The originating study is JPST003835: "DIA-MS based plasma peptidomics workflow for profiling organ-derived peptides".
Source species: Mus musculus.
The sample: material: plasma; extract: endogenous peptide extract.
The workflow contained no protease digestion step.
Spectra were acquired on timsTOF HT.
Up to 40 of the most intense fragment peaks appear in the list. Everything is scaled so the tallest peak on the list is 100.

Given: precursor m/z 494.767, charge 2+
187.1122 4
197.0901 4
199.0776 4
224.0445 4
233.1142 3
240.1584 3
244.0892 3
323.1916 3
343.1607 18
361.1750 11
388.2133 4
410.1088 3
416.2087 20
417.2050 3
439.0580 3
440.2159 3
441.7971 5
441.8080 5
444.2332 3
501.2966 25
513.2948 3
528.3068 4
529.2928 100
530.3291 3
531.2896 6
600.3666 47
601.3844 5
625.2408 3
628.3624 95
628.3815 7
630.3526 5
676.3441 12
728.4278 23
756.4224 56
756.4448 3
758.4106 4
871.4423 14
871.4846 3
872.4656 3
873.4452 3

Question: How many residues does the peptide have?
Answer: Length: 9 residues.

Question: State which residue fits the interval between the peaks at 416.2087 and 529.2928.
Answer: Gap 113.0841: leucine or isoleucine (L/I), residue mass 113.0841.

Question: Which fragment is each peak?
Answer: 233.11 (y2), 343.16 (y3-H2O), 361.18 (y3), 388.21 (a4), 416.21 (b4), 501.30 (a5), 529.29 (b5), 600.37 (a6), 628.36 (b6), 728.43 (a7), 756.42 (b7), 871.44 (b8)

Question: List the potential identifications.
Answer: RGAMLVQDV [0.99]

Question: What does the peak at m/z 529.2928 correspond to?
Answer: Ion: b5. m/z: 529.2928. Corresponds to the first 5 residues (RGAML), charge 1+.

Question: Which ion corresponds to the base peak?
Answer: m/z 529.2928, ion b5, the first 5 residues (RGAML), charge 1+.